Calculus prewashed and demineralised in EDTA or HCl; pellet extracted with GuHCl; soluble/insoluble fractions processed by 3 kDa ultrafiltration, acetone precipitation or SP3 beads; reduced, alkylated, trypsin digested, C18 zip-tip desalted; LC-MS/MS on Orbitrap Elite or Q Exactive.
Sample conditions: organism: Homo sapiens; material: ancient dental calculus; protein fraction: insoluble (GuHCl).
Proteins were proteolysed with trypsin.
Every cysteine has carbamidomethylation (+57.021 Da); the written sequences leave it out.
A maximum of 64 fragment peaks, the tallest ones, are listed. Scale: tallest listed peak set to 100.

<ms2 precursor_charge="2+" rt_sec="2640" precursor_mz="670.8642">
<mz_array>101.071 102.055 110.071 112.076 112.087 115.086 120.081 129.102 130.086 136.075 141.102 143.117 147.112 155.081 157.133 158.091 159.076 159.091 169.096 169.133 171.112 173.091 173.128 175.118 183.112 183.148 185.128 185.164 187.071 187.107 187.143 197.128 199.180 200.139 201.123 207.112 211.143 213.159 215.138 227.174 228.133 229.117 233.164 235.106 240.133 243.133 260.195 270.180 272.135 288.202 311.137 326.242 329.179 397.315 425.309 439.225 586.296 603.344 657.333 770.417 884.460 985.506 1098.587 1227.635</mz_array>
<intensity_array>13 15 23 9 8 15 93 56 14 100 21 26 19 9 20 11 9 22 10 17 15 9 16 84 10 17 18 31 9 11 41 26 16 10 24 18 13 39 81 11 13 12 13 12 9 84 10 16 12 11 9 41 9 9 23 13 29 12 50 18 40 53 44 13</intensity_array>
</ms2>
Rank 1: IELTNLAFYTR
Conf.: firm
Mods: none
Molecular formula: C62H97N15O18
Theoretical neutral mass: 1339.7136 Da
Matched intensity: 52%
Measured neutral mass: 1339.714 Da
Stretches of unproven order: Y9-T10
Matched peaks: immonium Y = 136.075, immonium F = 120.081, y1+ = 175.118, b2+ = 243.133, a2+ = 215.138, y8+ = 985.506, y5+ = 657.333, y9+ = 1098.587, y7+ = 884.460, y4+ = 586.296, internal-LA-CO = 157.133, internal-LA = 185.128, y6+ = 770.417, immonium E = 102.055, internal-NL = 228.133, y10+ = 1227.635, y3+ = 439.225, y1-NH3+ = 158.091, internal-NL-CO = 200.139, internal-FY = 311.137, internal-LTN = 329.179, immonium R-NH3 = 112.087